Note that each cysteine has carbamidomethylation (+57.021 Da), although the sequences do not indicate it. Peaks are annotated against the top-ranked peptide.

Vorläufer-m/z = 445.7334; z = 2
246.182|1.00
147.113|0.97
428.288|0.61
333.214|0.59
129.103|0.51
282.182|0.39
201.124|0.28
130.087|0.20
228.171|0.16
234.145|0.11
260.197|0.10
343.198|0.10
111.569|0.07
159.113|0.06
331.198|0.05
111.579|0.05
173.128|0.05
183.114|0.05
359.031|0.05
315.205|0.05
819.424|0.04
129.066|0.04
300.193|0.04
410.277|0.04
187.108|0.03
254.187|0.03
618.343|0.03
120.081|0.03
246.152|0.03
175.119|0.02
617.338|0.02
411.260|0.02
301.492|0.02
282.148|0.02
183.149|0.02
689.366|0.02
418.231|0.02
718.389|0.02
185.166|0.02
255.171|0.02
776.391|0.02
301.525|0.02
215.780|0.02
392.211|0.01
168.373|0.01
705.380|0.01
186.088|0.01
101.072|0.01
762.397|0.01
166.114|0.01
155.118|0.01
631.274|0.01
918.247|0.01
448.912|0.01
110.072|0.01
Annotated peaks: y_1 +K (147.113), y_2 +S (234.145), y_3 +P (331.198), y_4 +S (418.231), y_6 +SL (618.343), y_7 +S (705.380), y_8 +G (762.397), y_9 +G (819.424), b_2 +AG (129.066), b_3 +G (186.088), y_1-H2O (129.103), y_1-NH3 (130.087), a_2 (101.072)
Peptide call: AGGSSLSPSK (very high, 99%)
Modifications: none; Intensity explained: 33%; Backbone bonds with an ion: 8 of 9; Observed mass: 889.452 Da; Stretches of unproven order: S5-L6

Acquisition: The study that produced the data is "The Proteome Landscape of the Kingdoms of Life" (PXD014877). Cleaved with trypsin. Instrument: Q Exactive; fragmentation: HCD.